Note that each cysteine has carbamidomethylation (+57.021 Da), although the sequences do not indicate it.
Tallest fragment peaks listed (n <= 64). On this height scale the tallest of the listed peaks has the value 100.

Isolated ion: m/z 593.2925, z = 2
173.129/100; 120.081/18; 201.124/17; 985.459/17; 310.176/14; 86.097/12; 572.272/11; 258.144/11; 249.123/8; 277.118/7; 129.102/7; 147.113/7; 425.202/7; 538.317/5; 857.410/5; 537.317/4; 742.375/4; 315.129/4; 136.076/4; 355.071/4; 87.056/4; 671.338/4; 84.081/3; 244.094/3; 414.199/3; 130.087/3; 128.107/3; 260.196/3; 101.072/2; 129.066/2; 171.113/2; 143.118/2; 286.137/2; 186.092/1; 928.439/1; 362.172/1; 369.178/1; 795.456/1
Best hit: SLGADAVFDYK
Reliability: 99%
Modified residues: none
Elemental formula: C54H80N12O18
Theoretical neutral mass: 1184.5714 Da
Error: -0.8 ppm
Intensity explained: 86%
Bond coverage: 9 of 10
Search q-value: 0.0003
Protein: Enoyl reductase (ER) domain-containing protein (BJF96_g8465, A0A2J8CT75)
Order not fixed by the main ion series: S1-L2
Annotated peaks: [(173.129, "a(2)"), (120.081, "imm F"), (201.124, "b(2)"), (985.459, "y(9)"), (310.176, "y(2)"), (86.097, "imm L/I"), (572.272, "y(4)"), (258.144, "b(3)"), (129.102, "y(1)-H2O"), (147.113, "y(1)"), (425.202, "y(3)"), (857.410, "y(7)"), (742.375, "y(6)"), (315.129, "int GADA"), (136.076, "imm Y"), (671.338, "y(5)"), (84.081, "imm K-NH3"), (244.094, "int GAD"), (130.087, "y(1)-NH3"), (101.072, "int GA-CO"), (129.066, "int GA"), (171.113, "int LG"), (143.118, "int LG-CO"), (286.137, "int DAV"), (928.439, "y(8)"), (362.172, "int VFD")]

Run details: In terms of species, the sample is from Verticillium dahliae JR2. Recorded for this sample: strain: JR2; material: mycelium; medium: potato dextrose medium; time: 5 days growth; extract: GFP-Trap pull-down eluate. Proteins were digested with trypsin. The instrument used was Q Exactive HF. Processing: isotope clusters collapsed and converted to charge 1; other peaks left as measured.